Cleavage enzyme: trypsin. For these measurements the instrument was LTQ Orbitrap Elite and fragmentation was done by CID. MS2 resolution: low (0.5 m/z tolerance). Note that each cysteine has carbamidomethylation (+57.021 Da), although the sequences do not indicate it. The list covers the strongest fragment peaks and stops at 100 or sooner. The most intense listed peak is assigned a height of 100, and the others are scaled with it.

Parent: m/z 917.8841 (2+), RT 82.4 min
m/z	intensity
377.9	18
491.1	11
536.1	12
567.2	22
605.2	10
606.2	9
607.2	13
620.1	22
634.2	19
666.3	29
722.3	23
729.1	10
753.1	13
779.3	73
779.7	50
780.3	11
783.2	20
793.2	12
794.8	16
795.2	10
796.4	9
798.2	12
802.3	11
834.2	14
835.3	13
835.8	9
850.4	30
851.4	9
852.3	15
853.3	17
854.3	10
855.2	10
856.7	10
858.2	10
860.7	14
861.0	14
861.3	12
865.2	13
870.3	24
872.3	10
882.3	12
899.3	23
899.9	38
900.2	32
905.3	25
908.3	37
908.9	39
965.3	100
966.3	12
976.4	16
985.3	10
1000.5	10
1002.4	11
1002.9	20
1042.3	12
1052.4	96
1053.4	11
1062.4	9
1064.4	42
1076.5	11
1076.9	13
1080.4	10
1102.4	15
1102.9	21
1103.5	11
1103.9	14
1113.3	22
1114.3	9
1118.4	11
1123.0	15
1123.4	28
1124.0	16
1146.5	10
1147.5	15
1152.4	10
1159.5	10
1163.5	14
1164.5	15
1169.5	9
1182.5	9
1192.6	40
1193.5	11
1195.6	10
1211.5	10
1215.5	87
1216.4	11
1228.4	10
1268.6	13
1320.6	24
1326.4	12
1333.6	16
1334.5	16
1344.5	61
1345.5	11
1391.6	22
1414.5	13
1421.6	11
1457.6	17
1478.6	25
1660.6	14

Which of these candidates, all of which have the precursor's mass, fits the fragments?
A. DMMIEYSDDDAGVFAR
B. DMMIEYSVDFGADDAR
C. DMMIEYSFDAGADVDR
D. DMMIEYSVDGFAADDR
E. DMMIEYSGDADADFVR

(E)

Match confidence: 99%
Identified fragments: b3 at 377.9, b4 at 491.1, y4 at 536.1, y5 at 607.2, b5 at 620.1, y6 at 722.3, b6 at 783.2, y7 at 793.2, y14^2+ at 794.8, b7-H2O at 852.3, b7 at 870.3, y8 at 908.3, precursor-H2O^2+ at 908.9, y9 at 965.3, y9 isotope at 966.3, b9 at 1042.3, y10 at 1052.4, y10 isotope at 1053.4, b10 at 1113.3, b10 isotope at 1114.3, y11 at 1215.5, y11 isotope at 1216.4, b11 at 1228.4, y12 at 1344.5, y12 isotope at 1345.5, b13 at 1414.5, y13 at 1457.6, b15 at 1660.6